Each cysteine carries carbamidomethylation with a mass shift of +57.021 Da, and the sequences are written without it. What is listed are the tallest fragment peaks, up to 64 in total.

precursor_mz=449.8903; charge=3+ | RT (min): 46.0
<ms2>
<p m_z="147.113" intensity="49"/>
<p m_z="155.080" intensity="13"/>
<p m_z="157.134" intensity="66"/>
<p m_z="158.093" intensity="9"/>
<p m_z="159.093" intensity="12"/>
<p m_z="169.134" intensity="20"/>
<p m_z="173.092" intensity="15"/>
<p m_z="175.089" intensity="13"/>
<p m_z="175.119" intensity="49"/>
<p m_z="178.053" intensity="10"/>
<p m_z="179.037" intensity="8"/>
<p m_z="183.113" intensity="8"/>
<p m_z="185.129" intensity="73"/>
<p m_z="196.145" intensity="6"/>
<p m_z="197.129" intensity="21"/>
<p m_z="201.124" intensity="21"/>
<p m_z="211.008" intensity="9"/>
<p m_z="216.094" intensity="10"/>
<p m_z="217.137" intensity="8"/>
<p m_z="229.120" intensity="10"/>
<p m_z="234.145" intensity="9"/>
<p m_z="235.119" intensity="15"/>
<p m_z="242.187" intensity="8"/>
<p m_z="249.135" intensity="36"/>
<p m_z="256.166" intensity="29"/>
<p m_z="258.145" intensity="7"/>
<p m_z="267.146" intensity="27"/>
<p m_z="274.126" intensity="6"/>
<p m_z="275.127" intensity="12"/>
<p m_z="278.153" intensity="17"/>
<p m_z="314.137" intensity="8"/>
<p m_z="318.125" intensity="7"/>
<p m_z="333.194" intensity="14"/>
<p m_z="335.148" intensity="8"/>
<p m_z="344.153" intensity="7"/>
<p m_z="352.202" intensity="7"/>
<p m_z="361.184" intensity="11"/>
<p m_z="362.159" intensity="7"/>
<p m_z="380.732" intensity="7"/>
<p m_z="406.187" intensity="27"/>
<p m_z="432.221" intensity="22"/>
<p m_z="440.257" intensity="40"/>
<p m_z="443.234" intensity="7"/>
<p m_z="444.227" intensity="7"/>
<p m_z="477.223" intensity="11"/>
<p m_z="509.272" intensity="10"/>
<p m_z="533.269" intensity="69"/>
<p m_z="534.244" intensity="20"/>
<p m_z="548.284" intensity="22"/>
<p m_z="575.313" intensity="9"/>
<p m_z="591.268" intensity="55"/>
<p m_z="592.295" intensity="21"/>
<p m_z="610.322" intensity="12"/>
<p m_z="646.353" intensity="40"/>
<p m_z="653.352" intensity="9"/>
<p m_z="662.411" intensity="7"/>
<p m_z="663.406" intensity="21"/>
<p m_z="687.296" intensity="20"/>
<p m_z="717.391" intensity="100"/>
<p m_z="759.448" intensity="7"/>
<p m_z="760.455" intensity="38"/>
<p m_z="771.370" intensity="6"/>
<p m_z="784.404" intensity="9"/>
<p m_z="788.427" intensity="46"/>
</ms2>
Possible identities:
- H(ox)LIETFGGAACR, toss-up
Observed mass: 1346.649 Da
Explained peaks: {"158.09": "y(1)-NH3", "175.12": "y(1)", "249.14": "b(2)-H2O", "267.15": "b(2)", "318.13": "y(2)-NH3", "335.15": "y(2)", "406.19": "y(3)", "477.22": "y(4)", "509.27": "b(4)", "534.24": "y(5)", "591.27": "y(6)", "610.32": "b(5)"}

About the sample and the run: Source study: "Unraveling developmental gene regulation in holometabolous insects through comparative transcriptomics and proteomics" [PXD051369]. The sample comes from Bombyx mori. enzyme=trypsin. The measurements used Orbitrap Exploris 480 as the mass spectrometer and HCD for fragmentation.